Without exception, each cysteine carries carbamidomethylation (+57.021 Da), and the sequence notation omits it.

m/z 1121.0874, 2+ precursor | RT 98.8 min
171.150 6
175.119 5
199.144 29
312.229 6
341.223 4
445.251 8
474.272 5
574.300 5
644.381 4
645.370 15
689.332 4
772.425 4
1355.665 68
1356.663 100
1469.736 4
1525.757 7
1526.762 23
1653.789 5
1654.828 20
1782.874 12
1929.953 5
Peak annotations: none
ID: no peptide assigned

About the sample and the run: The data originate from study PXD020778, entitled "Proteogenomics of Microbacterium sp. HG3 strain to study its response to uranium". Organism of origin: Microbacterium sp. Sample conditions: strain: HG3. The digestion used trypsin. Measurements were performed with Q Exactive HF as the instrument.